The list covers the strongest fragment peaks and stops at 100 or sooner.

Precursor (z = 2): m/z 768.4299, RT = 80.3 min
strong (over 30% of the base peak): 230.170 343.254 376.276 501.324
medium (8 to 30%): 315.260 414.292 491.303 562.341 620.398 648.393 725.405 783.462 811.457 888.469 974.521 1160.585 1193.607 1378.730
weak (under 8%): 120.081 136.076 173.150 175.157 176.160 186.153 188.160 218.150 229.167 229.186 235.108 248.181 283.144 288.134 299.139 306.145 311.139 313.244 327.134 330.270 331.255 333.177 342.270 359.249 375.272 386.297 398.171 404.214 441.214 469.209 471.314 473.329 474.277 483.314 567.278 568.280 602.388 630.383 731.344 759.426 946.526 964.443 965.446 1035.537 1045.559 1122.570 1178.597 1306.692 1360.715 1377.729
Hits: {"(tmt)-LASFYYADK(tmt)": 0.99}
Modified residues: a TMT 6/10/11-plex tag on the N-terminus and a TMT 6/10/11-plex tag on K9
Elemental formula: C68[13C]8H112N12[15N]2O19
Intensity explained: 87%
Backbone bonds with an ion: 8 of 8
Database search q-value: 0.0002
Source protein: Multifunctional fusion protein (P5CDh1, Q8T3P0)
Protein positions: 100-108
Organism: Drosophila melanogaster
Measured neutral mass: 1534.845 Da
Assigned peaks: 120.081 -> immonium F, 136.076 -> immonium Y, 230.170 -> cleaved tag, 235.108 -> int(SF), 283.144 -> int(FY-28), 288.134 -> int(ASF-18), 299.139 -> int(YY-28), 306.145 -> int(ASF), 311.139 -> int(FY), 315.260 -> a1, 327.134 -> int(YY), 343.254 -> b1, 359.249 -> y1-17, 376.276 -> y1, 386.297 -> a2, 398.171 -> int(SFY), 414.292 -> b2, 469.209 -> int(ASFY), 473.329 -> a3, 474.277 -> y2-17, 483.314 -> b3-18, 491.303 -> y2, 501.324 -> b3, 562.341 -> y3, 620.398 -> a4, 630.383 -> b4-18, 648.393 -> b4, 725.405 -> y4, 759.426 -> precursor-18^2, 783.462 -> a5, 811.457 -> b5, 888.469 -> y5, 946.526 -> a6, 974.521 -> b6, 1035.537 -> y6, 1045.559 -> b7, 1122.570 -> y7, 1160.585 -> b8, 1193.607 -> y8

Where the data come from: The sample derives from Drosophila melanogaster. Recorded for this sample: run type: fraction series; strain: w1118; material: thorax (skeletal muscle), male; mixed conditions: age 1 week and 8 weeks; fraction: 9. Peptides were generated by digestion with trypsin. Data were collected with HCD fragmentation on Orbitrap Fusion.